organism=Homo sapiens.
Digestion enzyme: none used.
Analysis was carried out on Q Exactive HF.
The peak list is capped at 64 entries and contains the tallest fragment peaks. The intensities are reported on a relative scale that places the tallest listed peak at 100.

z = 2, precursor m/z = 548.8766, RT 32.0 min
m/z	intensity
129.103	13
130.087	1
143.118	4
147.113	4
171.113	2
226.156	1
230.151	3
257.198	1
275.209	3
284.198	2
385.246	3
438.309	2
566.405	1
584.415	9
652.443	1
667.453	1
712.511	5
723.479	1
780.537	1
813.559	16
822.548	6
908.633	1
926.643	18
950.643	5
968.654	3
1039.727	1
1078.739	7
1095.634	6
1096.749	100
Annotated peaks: 147.113 -> y1 +K | 275.209 -> y2 +K | 584.415 -> y5 +PIV | 712.511 -> y6 +K | 813.559 -> y7 +T | 926.643 -> y8 +L | 1039.727 -> y9 +L | 171.113 -> b2 +GL | 284.198 -> b3 +L | 385.246 -> b4 +T | 723.479 -> b7 +KPI | 822.548 -> b8 +V | 950.643 -> b9 +K | 129.103 -> y1-18 | 130.087 -> y1-17 | 257.198 -> y2-18 | 908.633 -> y8-18 | 143.118 -> a2 | 1096.749 -> prec | 438.309 -> internal-KPIV
Candidate peptides: {"GLLTKPIVKK": "99%"}
Mods: none
Theoretical neutral mass: 1095.7380 Da
Precursor error: +0.6 ppm
Bond coverage: 8 of 9
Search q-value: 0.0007
Residues whose order the peaks leave open: P6-I7